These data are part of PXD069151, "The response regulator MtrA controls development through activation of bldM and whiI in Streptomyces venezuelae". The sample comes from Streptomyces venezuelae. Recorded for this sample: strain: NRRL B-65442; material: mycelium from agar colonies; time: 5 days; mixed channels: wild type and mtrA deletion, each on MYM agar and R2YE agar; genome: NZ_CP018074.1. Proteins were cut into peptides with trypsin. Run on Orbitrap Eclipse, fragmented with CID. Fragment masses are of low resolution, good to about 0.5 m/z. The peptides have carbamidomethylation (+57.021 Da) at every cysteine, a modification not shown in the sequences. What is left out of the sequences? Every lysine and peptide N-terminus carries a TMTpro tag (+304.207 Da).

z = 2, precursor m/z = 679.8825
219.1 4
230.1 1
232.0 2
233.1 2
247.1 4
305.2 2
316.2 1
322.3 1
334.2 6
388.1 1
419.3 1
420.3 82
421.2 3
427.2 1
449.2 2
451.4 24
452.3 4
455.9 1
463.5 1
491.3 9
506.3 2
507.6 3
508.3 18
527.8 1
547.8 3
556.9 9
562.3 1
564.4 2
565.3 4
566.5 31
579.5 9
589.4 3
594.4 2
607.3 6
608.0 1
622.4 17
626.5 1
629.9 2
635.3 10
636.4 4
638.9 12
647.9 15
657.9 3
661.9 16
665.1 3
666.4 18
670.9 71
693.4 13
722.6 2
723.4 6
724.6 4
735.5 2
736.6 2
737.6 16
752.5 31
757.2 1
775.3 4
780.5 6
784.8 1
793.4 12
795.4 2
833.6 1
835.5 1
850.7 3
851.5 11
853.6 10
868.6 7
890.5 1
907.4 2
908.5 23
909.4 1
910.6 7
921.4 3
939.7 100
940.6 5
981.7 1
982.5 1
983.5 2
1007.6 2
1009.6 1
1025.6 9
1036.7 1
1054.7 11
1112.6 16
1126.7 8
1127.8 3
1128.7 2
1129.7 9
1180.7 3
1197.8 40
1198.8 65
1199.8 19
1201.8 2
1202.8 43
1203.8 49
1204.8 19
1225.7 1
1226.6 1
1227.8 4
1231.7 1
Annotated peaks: b(1) at 420.3, b(1) isotope at 421.2, y(1) at 451.4, y(1) isotope at 452.3, b(2) at 491.3, y(2) at 508.3, y(3) at 579.5, b(3) at 622.4, y(4) at 666.4, p-H2O++ at 670.9, b(4) at 693.4, y(5) at 737.6, b(5) at 780.5, b(6) or y(6)-NH3 at 851.5, y(6) at 868.6, b(7) at 908.5, b(7) isotope at 909.4, y(7) at 939.7, y(7) isotope at 940.6
Candidates:
* DAMASAGK, 99%
Mass error: -1.2 ppm | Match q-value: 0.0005 | Source protein: DNA-directed RNA polymerase subunit alpha (rpoA, A0A5P2DM93) | Position in protein: 206-213 | Taxon: Streptomyces venezuelae | Measured neutral mass: 1357.750 Da | Residues whose order the peaks leave open: none